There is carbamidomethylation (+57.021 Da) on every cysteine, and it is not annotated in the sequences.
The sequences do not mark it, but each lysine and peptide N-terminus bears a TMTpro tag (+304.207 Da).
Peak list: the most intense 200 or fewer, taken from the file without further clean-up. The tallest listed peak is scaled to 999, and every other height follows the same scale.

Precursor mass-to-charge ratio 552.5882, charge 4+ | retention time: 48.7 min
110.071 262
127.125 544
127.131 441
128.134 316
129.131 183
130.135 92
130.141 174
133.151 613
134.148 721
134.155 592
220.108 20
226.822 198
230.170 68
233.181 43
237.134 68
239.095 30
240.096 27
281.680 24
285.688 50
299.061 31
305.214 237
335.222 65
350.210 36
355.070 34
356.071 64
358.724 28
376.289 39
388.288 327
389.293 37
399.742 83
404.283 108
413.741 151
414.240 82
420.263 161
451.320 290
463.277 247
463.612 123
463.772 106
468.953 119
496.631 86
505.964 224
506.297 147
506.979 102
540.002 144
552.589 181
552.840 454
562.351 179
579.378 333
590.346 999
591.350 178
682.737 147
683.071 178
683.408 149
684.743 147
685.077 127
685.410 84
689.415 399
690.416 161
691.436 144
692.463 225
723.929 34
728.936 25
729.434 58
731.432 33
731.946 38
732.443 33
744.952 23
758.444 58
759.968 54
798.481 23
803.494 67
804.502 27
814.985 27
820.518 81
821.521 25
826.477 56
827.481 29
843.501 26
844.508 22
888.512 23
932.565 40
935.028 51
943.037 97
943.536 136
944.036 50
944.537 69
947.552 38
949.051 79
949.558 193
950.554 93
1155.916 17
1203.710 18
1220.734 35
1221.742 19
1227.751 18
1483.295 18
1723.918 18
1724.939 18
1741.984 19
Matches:
#1 VADVHKEQLQK [near certain, 99%]
Modifications: only the fixed ones
Chemical formula: C80[13C]21H170N20[15N]6O27
Calculated mass: 2206.3255 Da
Matched intensity: 75%
Cleavages seen: 9 of 10
Residues whose order the peaks leave open: A2-D3
Peak identities: y1 451.320, y2 579.378, y3 692.463, y4 820.518, y5 949.558, y6^2 691.436, y7^2 759.968, y7^3 506.979, y8^3 540.002, b1 404.283, b3 590.346, b4 689.415, b5 826.477, b5^2 413.741, b6^3 420.263, b7^3 463.277, b8^2 758.444, b8^3 505.964, b9^2 814.985, y2-NH3^2 281.680, y4-NH3 803.494, a1 376.289, a3 562.351, a5 798.481, precursor^4 552.589, int(VH) 237.134, imm H 110.071, intact tag 305.214, reporter ion 127.125, reporter ion 127.131, reporter ion 128.134, reporter ion 129.131, reporter ion 130.135, reporter ion 130.141, reporter ion 133.151, reporter ion 134.148, reporter ion 134.155, b5^2 13C 414.240, b7^3 13C 463.612, b8^3 13C 506.297, precursor^4 13C 552.840, b3 13C 591.350, b4 13C 690.416, y4-NH3 13C 804.502, y4 13C 821.521, b5 13C 827.481, y5 13C 950.554

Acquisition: Enzyme: trypsin. These spectra were measured on Orbitrap Fusion Lumos.